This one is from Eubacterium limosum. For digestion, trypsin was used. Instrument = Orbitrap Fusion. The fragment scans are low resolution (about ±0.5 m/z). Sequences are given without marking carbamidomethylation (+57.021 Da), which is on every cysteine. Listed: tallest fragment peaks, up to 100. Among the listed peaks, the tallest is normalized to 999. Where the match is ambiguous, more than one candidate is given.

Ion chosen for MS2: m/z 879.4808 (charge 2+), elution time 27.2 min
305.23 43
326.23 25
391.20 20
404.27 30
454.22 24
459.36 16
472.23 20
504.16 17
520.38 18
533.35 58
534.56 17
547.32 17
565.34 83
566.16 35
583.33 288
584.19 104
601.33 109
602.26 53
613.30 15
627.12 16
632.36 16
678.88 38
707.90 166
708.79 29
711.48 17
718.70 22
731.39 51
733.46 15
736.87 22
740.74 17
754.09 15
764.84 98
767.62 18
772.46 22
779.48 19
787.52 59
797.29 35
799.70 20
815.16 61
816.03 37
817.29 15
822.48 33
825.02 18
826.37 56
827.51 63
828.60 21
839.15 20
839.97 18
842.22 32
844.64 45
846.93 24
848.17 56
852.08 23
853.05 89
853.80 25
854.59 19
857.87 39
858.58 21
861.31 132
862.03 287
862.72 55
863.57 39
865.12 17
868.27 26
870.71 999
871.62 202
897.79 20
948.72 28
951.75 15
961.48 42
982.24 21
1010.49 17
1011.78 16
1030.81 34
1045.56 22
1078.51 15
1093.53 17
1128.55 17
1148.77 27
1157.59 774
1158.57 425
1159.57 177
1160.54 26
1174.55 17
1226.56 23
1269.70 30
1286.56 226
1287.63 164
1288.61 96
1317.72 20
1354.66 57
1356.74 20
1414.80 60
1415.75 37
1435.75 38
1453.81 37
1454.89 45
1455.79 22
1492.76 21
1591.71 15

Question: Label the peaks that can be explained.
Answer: 870.71: parent-H2O^2+ | 1157.59: y11 | 1158.57: y11 isotope | 583.33: b5-H2O | 1286.56: y12 | 707.90: y13^2+ | 1287.63: y12 isotope | 601.33: b5 | 764.84: y14^2+ | 1414.80: y13 | 533.35: y5 | 1354.66: b12 | 602.26: b5 isotope | 731.39: y7 | 305.23: y3 | 961.48: y9 | 1435.75: b13-H2O | 1415.75: y13 isotope | 1453.81: b13 | 1269.70: y12-NH3 | 404.27: y4 | 326.23: b3-H2O | 454.22: b4-H2O | 1492.76: b14-H2O | 632.36: y6

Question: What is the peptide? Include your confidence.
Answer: ETIKEPVTEVVEVGTK
How sure: firm, 99%
Other possibilities: none

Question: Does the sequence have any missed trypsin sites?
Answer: 1, namely after K4.